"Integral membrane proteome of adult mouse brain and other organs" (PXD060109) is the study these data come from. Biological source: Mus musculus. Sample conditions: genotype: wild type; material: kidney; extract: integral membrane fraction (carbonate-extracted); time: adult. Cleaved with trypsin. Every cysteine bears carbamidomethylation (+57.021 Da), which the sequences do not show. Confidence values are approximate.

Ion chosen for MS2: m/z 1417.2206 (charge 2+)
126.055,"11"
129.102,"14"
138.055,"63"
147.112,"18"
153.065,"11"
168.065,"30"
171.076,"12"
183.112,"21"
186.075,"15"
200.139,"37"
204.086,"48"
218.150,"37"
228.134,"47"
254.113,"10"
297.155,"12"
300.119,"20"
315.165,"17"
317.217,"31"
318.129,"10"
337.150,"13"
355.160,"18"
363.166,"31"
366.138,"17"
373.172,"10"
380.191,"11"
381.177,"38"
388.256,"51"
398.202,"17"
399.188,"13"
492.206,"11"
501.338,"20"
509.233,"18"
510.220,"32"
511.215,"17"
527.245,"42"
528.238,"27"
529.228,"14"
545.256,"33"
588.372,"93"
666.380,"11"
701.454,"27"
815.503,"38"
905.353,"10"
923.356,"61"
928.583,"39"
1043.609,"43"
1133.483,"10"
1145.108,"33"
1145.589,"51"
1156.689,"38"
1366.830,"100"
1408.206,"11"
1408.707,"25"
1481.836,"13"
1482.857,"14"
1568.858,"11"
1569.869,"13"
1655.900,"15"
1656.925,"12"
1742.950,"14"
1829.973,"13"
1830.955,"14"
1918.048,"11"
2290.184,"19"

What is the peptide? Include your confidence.
QVSTEPSSTSSSSSDPILDLNISLAVAK [almost certain]

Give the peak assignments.
y1: 147.112
y2: 218.150
y3: 317.217
y4: 388.256
y5: 501.338
y6: 588.372
y7: 701.454
y8: 815.503
y9: 928.583
y10: 1043.609
y11: 1156.689
y13: 1366.830
y16: 1655.900
y17: 1742.950
y18: 1829.973
b2: 228.134
b3: 315.165
b5: 545.256
y1-H2O: 129.102
b3-H2O: 297.155
b4-H2O: 398.202
b4-NH3: 399.188
b5-H2O: 527.245
a2: 200.139
parent-H2O(2+): 1408.206
parent-NH3(2+): 1408.707
SDP internal: 300.119
STE internal: 318.129
PSST internal: 373.172
PILDLN internal: 666.380

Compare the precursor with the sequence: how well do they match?
The computed m/z is 1417.2193; the error is therefore +0.9 ppm.

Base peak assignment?
The ion observed at m/z 1366.830 is y13. It represents the last 13 residues (PILDLNISLAVAK), charge 1+.

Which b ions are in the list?
b2, b3 and b5.